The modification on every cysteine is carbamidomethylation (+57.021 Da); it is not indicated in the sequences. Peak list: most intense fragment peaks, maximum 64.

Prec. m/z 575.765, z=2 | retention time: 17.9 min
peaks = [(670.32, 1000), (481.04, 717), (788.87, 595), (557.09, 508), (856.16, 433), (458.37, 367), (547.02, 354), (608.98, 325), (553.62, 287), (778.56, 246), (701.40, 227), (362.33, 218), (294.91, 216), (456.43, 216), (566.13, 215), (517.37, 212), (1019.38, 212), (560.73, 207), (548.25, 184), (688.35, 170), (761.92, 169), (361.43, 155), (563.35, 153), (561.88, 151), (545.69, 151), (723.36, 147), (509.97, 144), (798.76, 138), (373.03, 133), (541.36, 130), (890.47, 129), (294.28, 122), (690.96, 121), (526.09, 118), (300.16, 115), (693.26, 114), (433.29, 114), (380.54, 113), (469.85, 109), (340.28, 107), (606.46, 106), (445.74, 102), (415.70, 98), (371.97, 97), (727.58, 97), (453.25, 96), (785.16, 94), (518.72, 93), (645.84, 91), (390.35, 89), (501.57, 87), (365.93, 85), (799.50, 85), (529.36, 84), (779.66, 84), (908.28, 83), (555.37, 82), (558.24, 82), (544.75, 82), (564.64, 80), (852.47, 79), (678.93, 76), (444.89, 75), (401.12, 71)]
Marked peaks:
458.37  y4
670.32  y6 +PD
785.16  y7 +D
856.16  y8 +A
1019.38  y9 +Y
294.91  b2 +MY
365.93  b3 +A
481.04  b4 +D
693.26  b6 +PD
Top candidate: MYADPDPSVR
Probability correct: 99%
Could also be: -
Modified residues: none | Calculated monoisotopic mass: 1149.5125 Da | Explained intensity: 28% | Bonds covered: 5 of 9 | Taxon: Trichococcus patagoniensis

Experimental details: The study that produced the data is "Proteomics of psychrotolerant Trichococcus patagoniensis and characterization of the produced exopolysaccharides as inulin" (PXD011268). Sample species: Trichococcus patagoniensis. Sample details: strain: DSM 18806T; material: cells; treatment: growth at 30 °C; extract: French press lysate, in-gel tryptic digest; fraction: gel slice b. Proteolysis was carried out with trypsin. Tandem mass spectra were obtained on LTQ Orbitrap by means of CID fragmentation. The fragment scans are low resolution (about ±0.5 m/z).